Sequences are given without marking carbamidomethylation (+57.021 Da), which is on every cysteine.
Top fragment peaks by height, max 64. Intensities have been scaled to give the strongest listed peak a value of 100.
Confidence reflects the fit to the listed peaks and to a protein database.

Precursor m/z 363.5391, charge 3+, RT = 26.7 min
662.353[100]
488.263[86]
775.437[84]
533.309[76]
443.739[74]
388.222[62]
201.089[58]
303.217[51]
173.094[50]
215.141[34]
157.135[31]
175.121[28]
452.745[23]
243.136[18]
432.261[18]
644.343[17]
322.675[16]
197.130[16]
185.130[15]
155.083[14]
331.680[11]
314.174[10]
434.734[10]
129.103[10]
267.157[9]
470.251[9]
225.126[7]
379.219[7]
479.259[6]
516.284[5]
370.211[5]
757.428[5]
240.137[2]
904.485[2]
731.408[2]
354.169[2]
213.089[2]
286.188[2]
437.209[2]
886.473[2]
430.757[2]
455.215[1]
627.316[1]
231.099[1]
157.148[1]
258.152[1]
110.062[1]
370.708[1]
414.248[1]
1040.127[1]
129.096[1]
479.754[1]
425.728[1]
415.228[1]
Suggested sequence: IAELETEKR - 99%
Mods: none; Calculated mass: 1087.5873 Da; Error: +7.5 ppm; Source protein: Axonemal dynein light intermediate polypeptide 1 (DNALI1, O14645); Location: 193-201; Organism: Homo sapiens; Observed mass: 1087.595 Da; Order taken from the database: none
Annotated peaks: 175.121 y1 | 303.217 y2 | 432.261 y3 | 533.309 y4 | 267.157 y4++ | 662.353 y5 | 331.680 y5++ | 775.437 y6 | 388.222 y6++ | 904.485 y7 | 452.745 y7++ | 488.263 y8++ | 185.130 b2 | 314.174 b3 | 286.188 y2-NH3 | 414.248 y3-H2O | 516.284 y4-NH3 | 258.152 y4-H2O++ | 644.343 y5-H2O | 322.675 y5-H2O++ | 757.428 y6-H2O | 379.219 y6-H2O++ | 886.473 y7-H2O | 443.739 y7-H2O++ | 479.259 y8-H2O++ | 479.754 y8-NH3++ | 157.135 a2 | 173.094 AE-CO internal | 201.089 AE internal | 213.089 ET-H2O internal | 215.141 EL-CO internal | 225.126 EL-H2O internal | 231.099 ET internal | 243.136 EL internal

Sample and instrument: The biological source of the sample is Homo sapiens. Peptides were generated by digestion with trypsin. Peptide fragmentation: HCD.